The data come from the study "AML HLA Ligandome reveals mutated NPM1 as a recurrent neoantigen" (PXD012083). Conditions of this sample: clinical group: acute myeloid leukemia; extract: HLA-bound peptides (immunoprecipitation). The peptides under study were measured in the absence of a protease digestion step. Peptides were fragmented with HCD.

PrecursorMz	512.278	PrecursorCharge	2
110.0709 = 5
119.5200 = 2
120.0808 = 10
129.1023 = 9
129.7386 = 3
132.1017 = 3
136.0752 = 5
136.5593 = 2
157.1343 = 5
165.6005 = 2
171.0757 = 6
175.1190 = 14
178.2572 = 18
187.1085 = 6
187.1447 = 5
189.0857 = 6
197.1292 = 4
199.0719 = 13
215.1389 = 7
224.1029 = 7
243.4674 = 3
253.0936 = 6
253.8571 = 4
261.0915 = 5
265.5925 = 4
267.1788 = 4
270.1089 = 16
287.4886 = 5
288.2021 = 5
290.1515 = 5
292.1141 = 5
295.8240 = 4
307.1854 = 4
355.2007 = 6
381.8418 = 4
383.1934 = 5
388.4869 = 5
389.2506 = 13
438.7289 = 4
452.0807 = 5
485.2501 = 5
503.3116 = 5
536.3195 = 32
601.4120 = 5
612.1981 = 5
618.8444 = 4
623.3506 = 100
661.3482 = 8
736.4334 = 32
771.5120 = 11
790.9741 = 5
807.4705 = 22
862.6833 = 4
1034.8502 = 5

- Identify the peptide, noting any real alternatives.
  ESALSFTIR
Match probability: 0.99

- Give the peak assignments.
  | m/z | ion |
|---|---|
| 120.0808 | F immonium |
| 175.1190 | y1 |
| 187.1447 | int(TI-CO) |
| 189.0857 | a2 |
| 197.1292 | int(TI-H2O) |
| 199.0719 | b2-H2O |
| 215.1389 | int(TI) |
| 270.1089 | b3-H2O |
| 288.2021 | y2 |
| 383.1934 | b4-H2O |
| 389.2506 | y3 |
| 536.3195 | y4 |
| 623.3506 | y5 |
| 736.4334 | y6 |
| 807.4705 | y7 |

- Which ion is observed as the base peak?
  It is y5 at m/z 623.3506: the last 5 residues (SFTIR), charge 1+.

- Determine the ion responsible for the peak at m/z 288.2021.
  Peak m/z 288.2021 -> y2: the last 2 residues (IR), charge 1+.